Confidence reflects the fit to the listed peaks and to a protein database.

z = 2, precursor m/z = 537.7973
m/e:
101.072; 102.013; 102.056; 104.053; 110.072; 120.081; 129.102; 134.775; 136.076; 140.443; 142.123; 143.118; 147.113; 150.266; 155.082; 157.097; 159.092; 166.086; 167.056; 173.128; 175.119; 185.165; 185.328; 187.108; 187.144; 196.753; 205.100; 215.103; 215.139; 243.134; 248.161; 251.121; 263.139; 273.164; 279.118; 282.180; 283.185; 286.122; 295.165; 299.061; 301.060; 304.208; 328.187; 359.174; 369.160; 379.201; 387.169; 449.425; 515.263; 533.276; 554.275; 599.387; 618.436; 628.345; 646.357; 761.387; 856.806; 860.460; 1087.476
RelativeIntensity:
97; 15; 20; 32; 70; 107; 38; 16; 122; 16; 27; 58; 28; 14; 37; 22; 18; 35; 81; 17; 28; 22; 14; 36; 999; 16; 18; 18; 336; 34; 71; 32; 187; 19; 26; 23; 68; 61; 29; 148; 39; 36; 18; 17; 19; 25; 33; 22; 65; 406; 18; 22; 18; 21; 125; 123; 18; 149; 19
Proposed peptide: TLVDLPGMTK
How sure: 99%
Next best: none found
Modifications: none | Chemical formula: C47H83N11O15S | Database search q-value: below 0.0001 | Neutral mass: 1073.580 Da
Ions assigned: 187.14: a2, 533.28: y5, 215.14: b2, 860.46: y8, 646.36: y6, 761.39: y7, 248.16: y2, 515.26: y5-H2O, 286.12: int. PGM, 129.10: y1-H2O, 155.08: int. PG, 187.11: int. VD-CO, 387.17: int. PGMT, 104.05: immonium M, 147.11: y1, 379.20: y3, 628.35: y6-H2O, 328.19: int. LVD, 215.10: int. VD

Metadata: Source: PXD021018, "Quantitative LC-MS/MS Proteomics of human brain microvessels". Sample origin: Homo sapiens. The sample: material: brain microvessels; extract: tryptic peptides (FASP). The protease used was trypsin. The mass spectrometer used was Q Exactive HF, with HCD as the fragmentation method.